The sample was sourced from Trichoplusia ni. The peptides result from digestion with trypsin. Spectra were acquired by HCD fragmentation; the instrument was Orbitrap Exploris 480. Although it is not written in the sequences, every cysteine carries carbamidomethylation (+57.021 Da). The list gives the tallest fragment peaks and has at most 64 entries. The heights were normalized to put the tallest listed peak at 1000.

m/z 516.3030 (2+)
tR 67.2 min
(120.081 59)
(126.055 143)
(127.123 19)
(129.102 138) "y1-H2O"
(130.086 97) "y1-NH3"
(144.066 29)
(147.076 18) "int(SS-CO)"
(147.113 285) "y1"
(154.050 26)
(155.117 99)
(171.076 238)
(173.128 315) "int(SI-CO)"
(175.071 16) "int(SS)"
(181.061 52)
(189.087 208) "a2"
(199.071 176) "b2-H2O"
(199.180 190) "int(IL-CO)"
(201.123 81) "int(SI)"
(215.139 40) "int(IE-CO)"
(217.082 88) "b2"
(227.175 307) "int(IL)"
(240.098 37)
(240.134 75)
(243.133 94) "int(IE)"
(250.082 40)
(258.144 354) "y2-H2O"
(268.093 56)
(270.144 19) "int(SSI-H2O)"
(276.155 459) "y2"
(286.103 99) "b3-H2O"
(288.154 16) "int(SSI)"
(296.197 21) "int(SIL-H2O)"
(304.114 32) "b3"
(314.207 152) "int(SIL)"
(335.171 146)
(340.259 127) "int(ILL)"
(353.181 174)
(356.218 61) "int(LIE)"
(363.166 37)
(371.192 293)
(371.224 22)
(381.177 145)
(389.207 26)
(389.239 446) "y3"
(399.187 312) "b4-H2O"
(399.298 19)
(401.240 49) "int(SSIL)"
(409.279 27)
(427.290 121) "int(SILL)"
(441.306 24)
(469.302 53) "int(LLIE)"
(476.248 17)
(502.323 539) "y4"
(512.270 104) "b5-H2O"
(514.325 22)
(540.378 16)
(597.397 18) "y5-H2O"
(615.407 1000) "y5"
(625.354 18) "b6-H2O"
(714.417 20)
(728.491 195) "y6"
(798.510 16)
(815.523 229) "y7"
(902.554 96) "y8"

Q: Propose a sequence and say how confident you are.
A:
#1 ESSILLIEK, firm, 99%

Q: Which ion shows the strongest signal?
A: Identity of m/z 615.407: y5 - the last 5 residues (LLIEK), charge 1+.

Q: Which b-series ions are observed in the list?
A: b2 and b3.

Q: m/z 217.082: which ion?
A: At m/z 217.082: b2, corresponding to the first 2 residues (ES), charge 1+.